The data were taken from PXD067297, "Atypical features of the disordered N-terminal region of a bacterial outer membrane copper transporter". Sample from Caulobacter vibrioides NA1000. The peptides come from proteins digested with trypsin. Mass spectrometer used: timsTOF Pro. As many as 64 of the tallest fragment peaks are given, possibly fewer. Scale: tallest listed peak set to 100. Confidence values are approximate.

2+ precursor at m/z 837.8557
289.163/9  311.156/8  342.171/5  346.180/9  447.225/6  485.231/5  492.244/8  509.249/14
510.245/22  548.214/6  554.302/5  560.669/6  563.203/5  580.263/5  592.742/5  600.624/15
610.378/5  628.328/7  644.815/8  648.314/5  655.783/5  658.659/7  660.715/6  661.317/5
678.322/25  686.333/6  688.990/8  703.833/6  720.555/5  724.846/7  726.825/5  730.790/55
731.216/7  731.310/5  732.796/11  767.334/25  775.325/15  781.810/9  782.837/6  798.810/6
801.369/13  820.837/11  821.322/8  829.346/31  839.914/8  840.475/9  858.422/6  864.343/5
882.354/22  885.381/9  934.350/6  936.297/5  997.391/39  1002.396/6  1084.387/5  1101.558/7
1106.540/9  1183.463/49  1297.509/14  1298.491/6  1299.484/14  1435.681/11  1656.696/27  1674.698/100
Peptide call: LTYNWDDEEYGGGR
How sure: very high, 99%
Modifications: none
Chemical formula: C73H99N19O27
Termini: one end was not made by the enzyme
Order not shown by the fragments: L1-T2, G12-R14
Peak annotations:
289.163/9(y3+)  311.156/8(n/a)  342.171/5(n/a)  346.180/9(y4+)  447.225/6(n/a)  485.231/5(n/a)  492.244/8(b4+)  509.249/14(y5+)
510.245/22(n/a)  548.214/6(n/a)  554.302/5(n/a)  560.669/6(n/a)  563.203/5(n/a)  580.263/5(n/a)  592.742/5(n/a)  600.624/15(n/a)
610.378/5(n/a)  628.328/7(n/a)  644.815/8(n/a)  648.314/5(n/a)  655.783/5(n/a)  658.659/7(n/a)  660.715/6(n/a)  661.317/5(n/a)
678.322/25(b5+)  686.333/6(n/a)  688.990/8(n/a)  703.833/6(n/a)  720.555/5(n/a)  724.846/7(n/a)  726.825/5(n/a)  730.790/55(y12++)
731.216/7(n/a)  731.310/5(n/a)  732.796/11(n/a)  767.334/25(y7+)  775.325/15(n/a)  781.810/9(n/a)  782.837/6(n/a)  798.810/6(n/a)
801.369/13(n/a)  820.837/11(n/a)  821.322/8(n/a)  829.346/31(precursor-NH3++)  839.914/8(n/a)  840.475/9(n/a)  858.422/6(n/a)  864.343/5(y8-H2O+)
882.354/22(y8+)  885.381/9(n/a)  934.350/6(n/a)  936.297/5(n/a)  997.391/39(y9+)  1002.396/6(n/a)  1084.387/5(n/a)  1101.558/7(n/a)
1106.540/9(n/a)  1183.463/49(y10+)  1297.509/14(y11+)  1298.491/6(n/a)  1299.484/14(n/a)  1435.681/11(n/a)  1656.696/27(n/a)  1674.698/100(precursor+)